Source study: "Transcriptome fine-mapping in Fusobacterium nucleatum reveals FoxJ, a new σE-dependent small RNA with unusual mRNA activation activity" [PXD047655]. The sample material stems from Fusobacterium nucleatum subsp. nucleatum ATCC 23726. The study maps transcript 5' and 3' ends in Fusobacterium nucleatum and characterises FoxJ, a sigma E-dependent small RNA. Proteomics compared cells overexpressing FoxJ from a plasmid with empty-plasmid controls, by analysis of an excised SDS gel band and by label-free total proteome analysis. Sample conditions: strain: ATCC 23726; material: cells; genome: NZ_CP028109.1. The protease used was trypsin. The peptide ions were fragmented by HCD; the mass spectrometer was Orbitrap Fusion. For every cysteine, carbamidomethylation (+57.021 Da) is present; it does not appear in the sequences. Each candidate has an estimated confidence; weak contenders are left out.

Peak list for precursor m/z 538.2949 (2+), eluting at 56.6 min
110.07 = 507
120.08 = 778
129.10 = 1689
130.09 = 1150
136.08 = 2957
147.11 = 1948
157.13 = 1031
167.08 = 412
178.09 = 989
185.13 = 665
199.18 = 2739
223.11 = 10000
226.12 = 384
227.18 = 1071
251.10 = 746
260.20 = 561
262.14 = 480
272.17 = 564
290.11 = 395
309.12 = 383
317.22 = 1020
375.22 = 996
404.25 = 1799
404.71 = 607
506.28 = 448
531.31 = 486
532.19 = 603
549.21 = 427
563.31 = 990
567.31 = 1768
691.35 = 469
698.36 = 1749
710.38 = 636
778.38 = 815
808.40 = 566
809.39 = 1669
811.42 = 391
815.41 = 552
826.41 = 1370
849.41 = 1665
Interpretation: ILASCGVLDK (confidence 99%)
Formula: C46H82N12O15S
Error: +0.9 ppm
Intensity explained: 28%
Source protein: Alcohol dehydrogenase, iron-dependent (HMPREF0397_0443, D5RB58)
Residues: 39-48
Order not fixed by the main ion series: G6-V7
Peak assignments: 129.10 is y1-H2O, 130.09 is y1-NH3, 147.11 is y1, 199.18 is a2, 227.18 is b2, 262.14 is y2, 375.22 is y3, 531.31 is y5, 691.35 is y6, 778.38 is y7, 849.41 is y8
Likely also present: SYQMYSGIK [z=2] - 251.10 is b2, 260.20 is y2, 317.22 is y3, 404.25 is y4, 567.31 is y5, 698.36 is y6, 826.41 is y7